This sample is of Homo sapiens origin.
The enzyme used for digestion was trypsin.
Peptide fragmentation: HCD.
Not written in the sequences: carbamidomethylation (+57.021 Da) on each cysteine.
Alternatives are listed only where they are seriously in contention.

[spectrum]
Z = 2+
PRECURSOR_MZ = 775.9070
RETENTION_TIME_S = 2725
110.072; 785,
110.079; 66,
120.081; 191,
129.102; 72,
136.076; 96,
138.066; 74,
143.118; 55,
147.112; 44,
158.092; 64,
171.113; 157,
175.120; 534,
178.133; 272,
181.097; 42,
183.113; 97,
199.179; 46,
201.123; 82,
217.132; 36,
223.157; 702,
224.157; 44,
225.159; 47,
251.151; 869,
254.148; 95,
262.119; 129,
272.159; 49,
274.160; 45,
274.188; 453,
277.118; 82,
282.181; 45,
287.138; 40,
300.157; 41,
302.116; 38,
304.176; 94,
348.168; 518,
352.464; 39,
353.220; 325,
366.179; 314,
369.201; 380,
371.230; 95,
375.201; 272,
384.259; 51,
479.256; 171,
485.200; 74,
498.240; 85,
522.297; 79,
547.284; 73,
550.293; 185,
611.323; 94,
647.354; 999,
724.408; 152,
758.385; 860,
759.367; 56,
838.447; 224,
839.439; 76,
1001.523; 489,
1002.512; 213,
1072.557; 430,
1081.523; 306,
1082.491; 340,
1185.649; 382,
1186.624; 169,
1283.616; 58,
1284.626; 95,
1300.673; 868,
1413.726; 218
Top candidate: HLDLAYNLLEGHR, very high
Modifications: none
Chemical formula: C69H107N21O20
Monoisotopic mass: 1549.8001 Da
Error: -0.4 ppm
Share of listed intensity explained: 54%
Bonds covered: 11 of 12
Source protein: Serine/threonine-protein kinase 11-interacting protein (STK11IP, Q8N1F8)
Precursor neutral mass: 1549.799 Da
Residues the ladder does not order: G11-H12
Peak labels: 110.072 -> Imm-H; 136.076 -> Imm-Y; 158.092 -> y1-NH3; 175.120 -> y1; 223.157 -> a2; 251.151 -> b2; 300.157 -> int DLA; 348.168 -> b3-H2O; 366.179 -> b3; 369.201 -> y3; 479.256 -> b4; 498.240 -> y4; 550.293 -> b5; 611.323 -> y5; 724.408 -> y6; 838.447 -> y7; 1001.523 -> y8; 1072.557 -> y9; 1185.649 -> y10; 1283.616 -> y11-NH3; 1300.673 -> y11; 1413.726 -> y12